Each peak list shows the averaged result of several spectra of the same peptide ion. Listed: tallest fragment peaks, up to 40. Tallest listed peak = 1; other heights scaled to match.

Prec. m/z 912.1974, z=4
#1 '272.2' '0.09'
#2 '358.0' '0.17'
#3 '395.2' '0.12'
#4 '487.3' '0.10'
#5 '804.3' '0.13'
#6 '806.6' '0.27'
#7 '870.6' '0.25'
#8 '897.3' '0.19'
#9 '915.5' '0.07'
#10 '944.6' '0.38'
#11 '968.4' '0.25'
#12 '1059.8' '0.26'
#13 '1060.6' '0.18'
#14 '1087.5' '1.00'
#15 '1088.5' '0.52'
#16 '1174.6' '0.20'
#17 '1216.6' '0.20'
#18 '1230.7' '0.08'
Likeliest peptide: VWAETFYAMAENN[Deamidated]VMFEGILLKPSMVTPGAEAK
Confidence in the match: very weak
Other contenders: VWAETFYAMAEN[Deamidated]NVMFEGILLKPSMVTPGAEAK (very weak)
The doubt is over which residue is modified.
Labelled peaks (top candidate): 1087.5 is y11 | 806.6 is y16^2 | 944.6 is y18^2 | 1059.8 is y20^2 | 897.3 is b7 | 968.4 is b8 | 1088.5 is y11 isotope

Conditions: Taxon: Zea mays. Spectra were acquired by HCD fragmentation. Fragment tolerance: 0.5 m/z.